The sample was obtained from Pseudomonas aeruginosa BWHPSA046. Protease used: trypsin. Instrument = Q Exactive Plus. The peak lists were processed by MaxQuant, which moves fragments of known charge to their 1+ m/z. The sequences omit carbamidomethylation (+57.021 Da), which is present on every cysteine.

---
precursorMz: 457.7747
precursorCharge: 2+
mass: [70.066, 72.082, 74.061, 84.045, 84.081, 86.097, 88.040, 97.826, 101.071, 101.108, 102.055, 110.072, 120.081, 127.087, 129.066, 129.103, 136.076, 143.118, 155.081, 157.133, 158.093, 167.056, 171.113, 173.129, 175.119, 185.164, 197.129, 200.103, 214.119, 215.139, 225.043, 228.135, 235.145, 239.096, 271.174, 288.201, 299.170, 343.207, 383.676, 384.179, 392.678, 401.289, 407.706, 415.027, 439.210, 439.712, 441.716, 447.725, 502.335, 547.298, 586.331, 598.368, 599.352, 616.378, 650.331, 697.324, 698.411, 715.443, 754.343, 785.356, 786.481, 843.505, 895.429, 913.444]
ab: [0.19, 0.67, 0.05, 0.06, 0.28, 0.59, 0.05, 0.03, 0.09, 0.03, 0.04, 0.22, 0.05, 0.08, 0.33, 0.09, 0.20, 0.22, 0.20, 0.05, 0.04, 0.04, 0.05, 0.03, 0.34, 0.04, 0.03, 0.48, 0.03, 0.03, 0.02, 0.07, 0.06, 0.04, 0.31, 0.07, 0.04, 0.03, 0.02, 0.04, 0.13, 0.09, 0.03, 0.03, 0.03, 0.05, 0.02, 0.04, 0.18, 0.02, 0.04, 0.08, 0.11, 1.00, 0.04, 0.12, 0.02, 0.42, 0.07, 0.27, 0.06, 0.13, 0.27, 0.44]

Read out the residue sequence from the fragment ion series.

The precursor appears at m/z 457.7747 with charge 2+; its neutral mass is 913.535 Da.

The y ladder begins at 19.018 (water plus a proton) and is read from the C-terminus:
y1 175.119: +156.101 = R
y2 288.201: +113.082 = L/I
y3 401.289: +113.088 = L/I
y4 502.335: +101.046 = T
y5 616.378: +114.043 = N
y6 715.443: +99.065 = V
y7 786.481: +71.038 = A
y8 843.505: +57.024 = G
Step from the final y ion to the whole peptide (MH+): 71.04 = A

b ladder, read from the N-terminal end, beginning with a proton (1.007):
b? 129.066: +128.059 = tentatively Q, or A + G, order unknown
b? 200.103: +71.037 = A
b? 299.170: +99.067 = V

For the matched peptide, AGAVNTLIR, the calculated mass is 913.535 Da. The mass differences alone cannot distinguish L from I.

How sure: very high, 99%
Explained peaks: 72.08 imm(V) | 74.06 imm(T) | 86.10 imm(L/I) | 101.07 a2 | 129.07 b2 | 143.12 int(AV-CO) | 158.09 y1-NH3 | 171.11 int(AV) | 175.12 y1 | 197.13 int(TL-H2O) | 200.10 b3 | 214.12 int(VN) | 215.14 int(TL) | 228.14 int(GAV) | 271.17 y2-NH3 | 288.20 y2 | 299.17 b4 | 401.29 y3 | 502.34 y4 | 598.37 y5-H2O | 599.35 y5-NH3 | 616.38 y5 | 715.44 y6 | 786.48 y7 | 843.51 y8